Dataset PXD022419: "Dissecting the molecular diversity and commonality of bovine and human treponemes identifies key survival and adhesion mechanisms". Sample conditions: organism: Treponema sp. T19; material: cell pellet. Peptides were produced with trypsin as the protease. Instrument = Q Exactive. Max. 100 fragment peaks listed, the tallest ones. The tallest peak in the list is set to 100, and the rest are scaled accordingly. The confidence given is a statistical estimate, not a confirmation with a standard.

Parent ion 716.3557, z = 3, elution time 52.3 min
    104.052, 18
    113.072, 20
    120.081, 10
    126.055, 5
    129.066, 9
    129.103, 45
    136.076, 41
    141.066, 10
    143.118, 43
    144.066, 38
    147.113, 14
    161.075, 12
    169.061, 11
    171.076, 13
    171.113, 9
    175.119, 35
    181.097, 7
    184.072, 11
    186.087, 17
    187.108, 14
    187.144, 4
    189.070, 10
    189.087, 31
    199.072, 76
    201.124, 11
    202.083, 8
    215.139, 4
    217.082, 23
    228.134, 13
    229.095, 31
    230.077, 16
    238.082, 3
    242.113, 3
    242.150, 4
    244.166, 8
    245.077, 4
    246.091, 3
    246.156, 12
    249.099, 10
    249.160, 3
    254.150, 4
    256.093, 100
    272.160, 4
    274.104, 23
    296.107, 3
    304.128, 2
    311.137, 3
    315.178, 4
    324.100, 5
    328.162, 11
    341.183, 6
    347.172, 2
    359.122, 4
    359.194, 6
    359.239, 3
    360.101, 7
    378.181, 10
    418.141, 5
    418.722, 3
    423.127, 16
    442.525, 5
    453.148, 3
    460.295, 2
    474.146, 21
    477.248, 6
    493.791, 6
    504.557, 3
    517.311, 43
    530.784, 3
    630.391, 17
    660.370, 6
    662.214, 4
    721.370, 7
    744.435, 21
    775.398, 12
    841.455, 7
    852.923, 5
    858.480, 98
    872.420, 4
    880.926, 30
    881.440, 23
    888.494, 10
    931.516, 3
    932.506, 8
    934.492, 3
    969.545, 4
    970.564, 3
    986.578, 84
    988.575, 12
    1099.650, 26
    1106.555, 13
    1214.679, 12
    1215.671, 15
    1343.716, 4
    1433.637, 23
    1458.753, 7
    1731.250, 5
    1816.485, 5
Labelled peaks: y1 +R 175.119, y2 +A 246.156, y3 +I 359.239, y4 +T 460.295, y5 +G 517.311, y6 +L 630.391, y7 +N 744.435, y8 +N 858.480, y9 +K 986.578, y9^2 493.791, y10 +I 1099.650, y11 +D 1214.679, y12 +E 1343.716, y13 +D 1458.753, y16^2 +GMN 880.926, b2 +DT 217.082, b3 +G 274.104, y8-NH3 841.455, y9-NH3 969.545, y13-NH3^2 721.370, y16-NH3^2 872.420, b2-H2O 199.072, b3-H2O 256.093, a2 189.087, int(GI-CO) 143.118, int(GM-CO) 161.075, int(GI) 171.113, int(TI-CO) 187.144, int(GM) 189.070, int(ND-CO) 202.083, int(TI) 215.139, int(NL) 228.134, int(NN) 229.095, int(ND) 230.077, int(DE) 245.077, int(MN) 246.091, int(TGI-H2O) 254.150, int(TGI) 272.160, int(NDE) 359.122, int(GMND) 418.141, int(NDED) 474.146, imm M 104.052
Candidates, best first:
#1 DTGIGMNDEDIKNNLGTIAR (0.99)
PTMs: none; Molecular formula: C87H147N27O34S; Matched intensity: 62%; Bonds covered: 16 of 19